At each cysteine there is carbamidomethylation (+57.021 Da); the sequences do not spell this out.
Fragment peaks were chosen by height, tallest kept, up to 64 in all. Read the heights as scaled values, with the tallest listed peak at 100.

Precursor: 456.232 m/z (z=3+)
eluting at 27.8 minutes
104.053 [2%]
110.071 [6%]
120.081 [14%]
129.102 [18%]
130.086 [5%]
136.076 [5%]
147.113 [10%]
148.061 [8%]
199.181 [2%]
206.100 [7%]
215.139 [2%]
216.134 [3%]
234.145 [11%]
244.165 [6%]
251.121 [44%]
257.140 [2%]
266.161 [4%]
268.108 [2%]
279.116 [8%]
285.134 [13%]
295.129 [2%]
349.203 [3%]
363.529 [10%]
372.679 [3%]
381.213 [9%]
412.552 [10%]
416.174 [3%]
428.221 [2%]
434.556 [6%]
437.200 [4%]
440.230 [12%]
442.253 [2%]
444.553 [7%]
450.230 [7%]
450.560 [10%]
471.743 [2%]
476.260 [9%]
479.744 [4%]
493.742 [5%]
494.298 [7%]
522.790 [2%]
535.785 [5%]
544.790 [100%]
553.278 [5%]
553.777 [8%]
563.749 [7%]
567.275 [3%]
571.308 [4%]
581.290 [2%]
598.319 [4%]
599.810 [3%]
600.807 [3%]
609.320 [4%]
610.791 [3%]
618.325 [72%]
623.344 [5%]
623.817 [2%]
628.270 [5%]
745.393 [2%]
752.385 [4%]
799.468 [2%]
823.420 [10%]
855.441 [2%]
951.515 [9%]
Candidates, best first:
#1 MFHKAEELFSK | secure, 99%
Elemental formula: C63H95N15O17S
Matched intensity: 77%
Backbone bonds with an ion: 10 of 10
Order not fixed by the main ion series: none
Matched peaks: 147.113: y1, 234.145: y2, 381.213: y3, 494.298: y4, 623.344: y5, 752.385: y6, 823.420: y7, 951.515: y8, 476.260: y8^2, 544.790: y9^2, 363.529: y9^3, 618.325: y10^2, 412.552: y10^3, 279.116: b2, 416.174: b3, 372.679: b6^2, 437.200: b7^2, 493.742: b8^2, 567.275: b9^2, 610.791: b10^2, 129.102: y1-18, 130.086: y1-17, 216.134: y2-18, 535.785: y9-18^2, 609.320: y10-18^2, 251.121: a2, 450.230: p-18^3, 450.560: p-17^3, 257.140: int. FH-28, 266.161: int. HK, 285.134: int. FH, 104.053: Imm-M, 110.071: Imm-H, 120.081: Imm-F

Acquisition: Experimental condition: run type: standard. Fragment ions were generated by HCD. Source: synthetic peptides.